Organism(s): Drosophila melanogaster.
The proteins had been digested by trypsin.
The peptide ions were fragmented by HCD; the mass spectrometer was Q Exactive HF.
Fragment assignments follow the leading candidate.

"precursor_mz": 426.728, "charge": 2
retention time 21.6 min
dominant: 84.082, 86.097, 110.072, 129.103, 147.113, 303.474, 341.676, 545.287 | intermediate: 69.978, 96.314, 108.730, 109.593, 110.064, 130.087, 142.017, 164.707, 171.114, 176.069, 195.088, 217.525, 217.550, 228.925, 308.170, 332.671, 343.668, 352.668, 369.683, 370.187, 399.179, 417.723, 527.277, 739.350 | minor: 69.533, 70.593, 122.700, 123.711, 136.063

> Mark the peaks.
84.082,imm(K-NH3)
86.097,imm(L/I)
110.072,imm(H)
129.103,y1-H2O
130.087,y1-NH3
147.113,y1
171.114,b2
195.088,int(GH)
308.170,b3
341.676,y6²⁺
370.187,y7²⁺
399.179,int(GHGF)
417.723,p-H2O²⁺
545.287,y5
739.350,y7

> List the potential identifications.
LGHGFGHK (prob. 90%)

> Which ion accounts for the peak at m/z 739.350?
The peak at m/z 739.350 belongs to y7, i.e. the last 7 residues (GHGFGHK), charge 1+.

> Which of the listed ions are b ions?
b2 and b3.